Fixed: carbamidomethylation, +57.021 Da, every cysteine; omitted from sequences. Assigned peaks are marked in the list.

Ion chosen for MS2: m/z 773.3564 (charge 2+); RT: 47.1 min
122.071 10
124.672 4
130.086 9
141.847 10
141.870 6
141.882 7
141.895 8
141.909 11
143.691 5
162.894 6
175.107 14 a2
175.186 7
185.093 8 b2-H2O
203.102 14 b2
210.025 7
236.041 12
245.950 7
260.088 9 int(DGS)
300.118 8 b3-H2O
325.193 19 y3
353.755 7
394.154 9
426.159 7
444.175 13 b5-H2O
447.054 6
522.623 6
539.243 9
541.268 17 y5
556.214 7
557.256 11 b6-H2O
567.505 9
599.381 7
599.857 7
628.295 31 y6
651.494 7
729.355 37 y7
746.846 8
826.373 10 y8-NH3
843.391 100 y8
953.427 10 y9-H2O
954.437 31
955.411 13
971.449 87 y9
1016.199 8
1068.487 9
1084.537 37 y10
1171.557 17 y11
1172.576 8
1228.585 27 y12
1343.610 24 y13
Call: TTDGSLQNTSSEGSR[+6.0201]
Match confidence: high
Elemental formula: C52[13C]6H98N20O29 | Intensity explained: 65% | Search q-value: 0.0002 | From protein: Isoform 1 of Fragile X messenger ribonucleoprotein 1 (FMR1, Q06787-2) | Residues: 552-566 | Measured neutral mass: 1544.698 Da

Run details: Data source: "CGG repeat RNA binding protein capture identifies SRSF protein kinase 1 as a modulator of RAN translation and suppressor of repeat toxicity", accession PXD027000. The biological material was derived from Homo sapiens. Proteolysis was carried out with trypsin. Instrument and fragmentation method: Orbitrap Fusion, HCD.